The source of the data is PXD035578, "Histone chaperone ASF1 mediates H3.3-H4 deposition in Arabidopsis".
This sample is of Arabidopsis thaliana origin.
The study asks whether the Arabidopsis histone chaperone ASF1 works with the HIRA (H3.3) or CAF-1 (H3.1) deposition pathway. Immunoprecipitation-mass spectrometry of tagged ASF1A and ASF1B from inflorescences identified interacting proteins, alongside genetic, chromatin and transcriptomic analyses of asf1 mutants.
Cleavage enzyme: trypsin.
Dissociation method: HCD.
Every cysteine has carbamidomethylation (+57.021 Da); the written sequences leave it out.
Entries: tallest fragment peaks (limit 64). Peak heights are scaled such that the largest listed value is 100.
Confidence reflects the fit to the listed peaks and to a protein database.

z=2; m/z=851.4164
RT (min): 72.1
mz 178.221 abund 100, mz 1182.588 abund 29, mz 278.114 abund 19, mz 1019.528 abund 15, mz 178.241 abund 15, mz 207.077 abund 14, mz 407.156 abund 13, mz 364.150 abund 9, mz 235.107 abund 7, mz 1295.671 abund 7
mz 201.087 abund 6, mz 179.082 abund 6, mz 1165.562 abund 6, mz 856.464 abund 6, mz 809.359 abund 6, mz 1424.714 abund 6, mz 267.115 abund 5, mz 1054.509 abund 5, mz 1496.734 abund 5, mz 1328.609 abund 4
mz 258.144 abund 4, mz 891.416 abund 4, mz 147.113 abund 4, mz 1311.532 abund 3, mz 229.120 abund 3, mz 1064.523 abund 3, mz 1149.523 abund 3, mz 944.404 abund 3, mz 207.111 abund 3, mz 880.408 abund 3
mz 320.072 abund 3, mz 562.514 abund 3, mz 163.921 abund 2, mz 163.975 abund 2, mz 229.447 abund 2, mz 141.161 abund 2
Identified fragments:
147.113 → y1 +K
856.464 → y7
1019.528 → y8 +Y
1182.588 → y9 +Y
1295.671 → y10 +I
1424.714 → y11 +E
207.077 → b1 +(+43.01)-Y
278.114 → b2 +A
407.156 → b3 +E
258.144 → y2-NH3
1165.562 → y9-NH3
179.082 → a1
201.087 → internal-AE
Candidate peptides: {"(+43.01)-YAEIYYNRPDVQK": "85%", "other": "15%"}
Modified residues: carbamylation on the N-terminus; Calculated mass: 1700.8158 Da; Precursor error: +1.4 ppm; Cleavages seen: 7 of 12; Order not shown by the fragments: N7-Q12